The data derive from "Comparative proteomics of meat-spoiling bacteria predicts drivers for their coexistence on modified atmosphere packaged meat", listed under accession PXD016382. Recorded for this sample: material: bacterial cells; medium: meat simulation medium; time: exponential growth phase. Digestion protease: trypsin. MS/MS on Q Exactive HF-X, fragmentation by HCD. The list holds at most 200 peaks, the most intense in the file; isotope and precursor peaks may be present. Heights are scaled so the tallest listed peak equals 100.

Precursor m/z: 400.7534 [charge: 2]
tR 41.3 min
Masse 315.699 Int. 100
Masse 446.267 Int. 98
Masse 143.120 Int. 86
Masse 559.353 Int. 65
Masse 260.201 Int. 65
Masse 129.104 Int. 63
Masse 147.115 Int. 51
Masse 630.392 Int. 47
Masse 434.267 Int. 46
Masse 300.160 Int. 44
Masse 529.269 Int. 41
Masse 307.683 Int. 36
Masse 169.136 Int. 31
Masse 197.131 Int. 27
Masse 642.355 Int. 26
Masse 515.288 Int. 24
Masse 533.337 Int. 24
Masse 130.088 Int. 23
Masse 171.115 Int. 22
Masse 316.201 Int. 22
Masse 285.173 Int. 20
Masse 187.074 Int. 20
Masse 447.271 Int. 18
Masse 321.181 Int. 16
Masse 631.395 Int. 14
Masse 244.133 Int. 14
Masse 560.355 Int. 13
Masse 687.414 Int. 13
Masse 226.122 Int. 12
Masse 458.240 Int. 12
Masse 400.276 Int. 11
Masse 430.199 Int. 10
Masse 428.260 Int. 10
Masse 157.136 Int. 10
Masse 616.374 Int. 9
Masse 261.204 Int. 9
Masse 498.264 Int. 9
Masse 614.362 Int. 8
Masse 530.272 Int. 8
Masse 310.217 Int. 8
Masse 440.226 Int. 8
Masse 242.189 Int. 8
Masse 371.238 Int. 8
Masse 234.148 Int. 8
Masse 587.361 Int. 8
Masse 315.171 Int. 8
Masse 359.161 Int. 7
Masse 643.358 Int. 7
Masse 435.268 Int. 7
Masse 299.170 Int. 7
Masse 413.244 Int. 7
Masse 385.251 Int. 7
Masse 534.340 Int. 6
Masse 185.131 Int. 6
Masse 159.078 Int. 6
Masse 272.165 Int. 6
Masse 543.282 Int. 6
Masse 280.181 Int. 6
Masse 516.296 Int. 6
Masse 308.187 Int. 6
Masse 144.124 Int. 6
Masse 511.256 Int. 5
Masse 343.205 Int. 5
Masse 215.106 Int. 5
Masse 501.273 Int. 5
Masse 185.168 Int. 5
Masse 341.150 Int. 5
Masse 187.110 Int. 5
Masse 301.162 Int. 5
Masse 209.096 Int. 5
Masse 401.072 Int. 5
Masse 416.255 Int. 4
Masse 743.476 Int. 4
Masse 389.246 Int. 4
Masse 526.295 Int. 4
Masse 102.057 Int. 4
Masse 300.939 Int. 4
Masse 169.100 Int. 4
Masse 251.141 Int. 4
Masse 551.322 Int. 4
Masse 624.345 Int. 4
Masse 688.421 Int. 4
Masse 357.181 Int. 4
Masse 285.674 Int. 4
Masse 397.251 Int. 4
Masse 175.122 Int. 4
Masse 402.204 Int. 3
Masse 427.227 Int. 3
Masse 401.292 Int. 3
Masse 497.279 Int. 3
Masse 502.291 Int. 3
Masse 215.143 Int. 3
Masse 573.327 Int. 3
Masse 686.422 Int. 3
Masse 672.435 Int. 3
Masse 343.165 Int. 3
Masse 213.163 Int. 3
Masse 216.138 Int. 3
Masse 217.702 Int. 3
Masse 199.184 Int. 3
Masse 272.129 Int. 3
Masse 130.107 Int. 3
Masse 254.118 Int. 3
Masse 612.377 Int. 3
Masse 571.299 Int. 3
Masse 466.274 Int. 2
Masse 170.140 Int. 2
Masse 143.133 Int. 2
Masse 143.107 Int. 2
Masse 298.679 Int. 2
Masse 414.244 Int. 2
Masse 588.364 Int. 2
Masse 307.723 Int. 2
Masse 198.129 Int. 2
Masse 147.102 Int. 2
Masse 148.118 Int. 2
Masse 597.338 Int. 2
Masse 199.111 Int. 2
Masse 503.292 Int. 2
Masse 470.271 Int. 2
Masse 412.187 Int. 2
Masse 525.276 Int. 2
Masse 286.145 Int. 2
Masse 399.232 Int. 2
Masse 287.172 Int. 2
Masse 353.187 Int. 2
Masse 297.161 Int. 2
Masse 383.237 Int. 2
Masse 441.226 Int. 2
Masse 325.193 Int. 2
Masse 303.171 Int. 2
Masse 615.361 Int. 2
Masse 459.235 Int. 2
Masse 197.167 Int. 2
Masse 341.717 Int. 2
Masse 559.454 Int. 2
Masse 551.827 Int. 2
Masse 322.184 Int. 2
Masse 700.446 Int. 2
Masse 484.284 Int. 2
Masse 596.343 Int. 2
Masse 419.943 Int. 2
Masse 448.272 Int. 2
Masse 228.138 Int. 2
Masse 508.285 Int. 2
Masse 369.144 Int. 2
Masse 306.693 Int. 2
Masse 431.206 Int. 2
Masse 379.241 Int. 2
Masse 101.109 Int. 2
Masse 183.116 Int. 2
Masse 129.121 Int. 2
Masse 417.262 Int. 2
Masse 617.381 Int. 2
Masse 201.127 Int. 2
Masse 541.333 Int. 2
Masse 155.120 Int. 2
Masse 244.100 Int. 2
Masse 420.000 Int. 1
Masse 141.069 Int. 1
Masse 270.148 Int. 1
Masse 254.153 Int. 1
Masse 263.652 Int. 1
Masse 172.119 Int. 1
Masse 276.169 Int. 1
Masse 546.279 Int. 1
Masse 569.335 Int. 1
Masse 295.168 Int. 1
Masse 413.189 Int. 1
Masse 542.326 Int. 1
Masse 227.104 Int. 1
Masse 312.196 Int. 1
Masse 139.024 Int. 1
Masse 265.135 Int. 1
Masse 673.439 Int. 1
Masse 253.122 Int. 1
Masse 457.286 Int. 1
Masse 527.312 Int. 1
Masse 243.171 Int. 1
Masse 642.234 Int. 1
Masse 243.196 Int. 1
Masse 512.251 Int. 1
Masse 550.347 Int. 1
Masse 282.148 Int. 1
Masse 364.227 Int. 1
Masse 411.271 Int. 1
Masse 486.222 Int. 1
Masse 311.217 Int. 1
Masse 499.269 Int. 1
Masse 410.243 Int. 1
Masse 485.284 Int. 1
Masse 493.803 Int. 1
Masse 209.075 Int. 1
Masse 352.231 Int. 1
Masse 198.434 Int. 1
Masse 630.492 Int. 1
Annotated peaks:
101.109,imm. K
129.104,y(1)-H2O
130.088,y(1)-NH3
130.107,y(1)-H2O M+1
143.120,a(2)
144.124,a(2) M+1
147.115,y(1)
148.118,y(1) M+1
171.115,b(2)
172.119,b(2) M+1
216.138,y(2)-H2O
234.148,y(2)
303.171,y(3)-H2O
306.693,y(6)-H2O++
310.217,int IPV
311.217,int IPV M+1
315.699,y(6)++
316.201,y(6)++ M+1
321.181,y(3)
322.184,y(3) M+1
397.251,int PVLS
416.255,y(4)-H2O
417.262,y(4)-H2O M+1
434.267,y(4)
435.268,y(4) M+1
484.284,int PVLSS
485.284,int PVLSS M+1
533.337,y(5)
534.340,y(5) M+1
612.377,y(6)-H2O
630.392,y(6)
631.395,y(6) M+1
743.476,y(7)
Assignment: GIPVLSSK
Probability correct: 99%
Modifications: none
Chemical formula: C36H65N9O11
Bond coverage: 7 of 7
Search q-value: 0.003
Protein: HPr kinase/phosphorylase (hprK, A0A2X0QPX5)
Location: 108-115
Protein's organism: Brochothrix thermosphacta
Measured neutral mass: 799.492 Da
Order not fixed by the main ion series: none
Another precursor seems to contribute: VDKDAIIGEIK, charge 3, m/z 400.91; its peaks: b(2) 215.106, y(2) 260.201, b(3) 343.205, y(3) 389.246, y(4) 446.267, b(5) 529.269, y(5) 559.353, b(6) 642.355, y(6) 672.435